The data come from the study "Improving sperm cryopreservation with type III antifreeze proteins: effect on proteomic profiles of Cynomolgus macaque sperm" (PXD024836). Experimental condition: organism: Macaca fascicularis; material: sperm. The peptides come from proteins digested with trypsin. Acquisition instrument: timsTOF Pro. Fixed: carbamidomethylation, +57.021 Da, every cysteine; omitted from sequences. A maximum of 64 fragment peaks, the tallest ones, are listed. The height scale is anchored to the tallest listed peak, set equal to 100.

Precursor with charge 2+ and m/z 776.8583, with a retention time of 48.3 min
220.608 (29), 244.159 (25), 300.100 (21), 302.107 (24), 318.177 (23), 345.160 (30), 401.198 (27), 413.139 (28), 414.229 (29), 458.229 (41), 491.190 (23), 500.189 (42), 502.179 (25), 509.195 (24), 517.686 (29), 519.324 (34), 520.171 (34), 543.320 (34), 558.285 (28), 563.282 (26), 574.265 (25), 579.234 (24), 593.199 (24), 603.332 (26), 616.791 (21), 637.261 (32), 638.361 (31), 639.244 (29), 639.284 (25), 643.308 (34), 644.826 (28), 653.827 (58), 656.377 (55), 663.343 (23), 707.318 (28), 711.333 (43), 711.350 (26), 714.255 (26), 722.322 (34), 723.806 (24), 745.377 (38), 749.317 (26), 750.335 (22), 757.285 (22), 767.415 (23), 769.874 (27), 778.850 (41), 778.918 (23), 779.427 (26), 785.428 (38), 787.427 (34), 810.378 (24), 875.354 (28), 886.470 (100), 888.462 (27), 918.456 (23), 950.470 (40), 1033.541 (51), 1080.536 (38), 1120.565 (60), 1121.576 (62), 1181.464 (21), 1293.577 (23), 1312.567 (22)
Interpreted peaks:
244.159,y2
502.179,b4-H2O
519.324,y4
644.826,y10-H2O++
653.827,y10++
656.377,y5
711.350,y11++
767.415,y6-H2O
785.428,y6
886.470,y7
1033.541,y8
1120.565,y9
1121.576,y9 iso1
1181.464,b9
Top candidate: MDWSFTEHFKPK
Assignment confidence: very strong
Not ruled out: nothing close
Monoisotopic mass: 1551.7180 Da
Backbone bonds with an ion: 10 of 11
Termini: one end was not made by the enzyme